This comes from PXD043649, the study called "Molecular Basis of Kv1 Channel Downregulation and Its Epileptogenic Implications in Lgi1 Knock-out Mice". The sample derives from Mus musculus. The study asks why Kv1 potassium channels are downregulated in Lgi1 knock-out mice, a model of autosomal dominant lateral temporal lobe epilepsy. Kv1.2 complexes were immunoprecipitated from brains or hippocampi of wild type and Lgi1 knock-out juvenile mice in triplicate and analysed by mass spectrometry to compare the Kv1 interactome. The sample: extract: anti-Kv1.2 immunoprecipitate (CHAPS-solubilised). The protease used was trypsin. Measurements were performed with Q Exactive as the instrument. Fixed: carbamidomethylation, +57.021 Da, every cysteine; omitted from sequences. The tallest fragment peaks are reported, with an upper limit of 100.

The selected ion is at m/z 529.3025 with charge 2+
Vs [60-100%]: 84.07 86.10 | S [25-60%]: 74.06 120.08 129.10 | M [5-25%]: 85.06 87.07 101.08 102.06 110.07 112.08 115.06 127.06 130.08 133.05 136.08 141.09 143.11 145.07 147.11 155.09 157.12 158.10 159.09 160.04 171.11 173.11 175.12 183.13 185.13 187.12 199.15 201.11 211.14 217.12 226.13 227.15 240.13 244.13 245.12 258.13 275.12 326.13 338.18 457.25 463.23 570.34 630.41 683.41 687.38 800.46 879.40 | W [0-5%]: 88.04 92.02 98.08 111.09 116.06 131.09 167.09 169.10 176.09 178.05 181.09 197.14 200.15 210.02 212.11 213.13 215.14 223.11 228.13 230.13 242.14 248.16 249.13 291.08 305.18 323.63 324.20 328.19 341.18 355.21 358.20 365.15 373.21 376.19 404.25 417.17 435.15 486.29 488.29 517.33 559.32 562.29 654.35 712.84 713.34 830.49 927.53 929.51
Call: KELQAIAER (0.90)
Elemental formula: C45H80N14O15
Error: -2.2 ppm
Cleavages seen: 7 of 8
Cleavage: one end was not made by the enzyme
Stretches of unproven order: A7-E8
Assignments: 86.10 -> imm L/I, 175.12 -> y1, 683.41 -> b6, 800.46 -> y7, 687.38 -> y6, 559.32 -> y5, 488.29 -> y4, 929.51 -> y8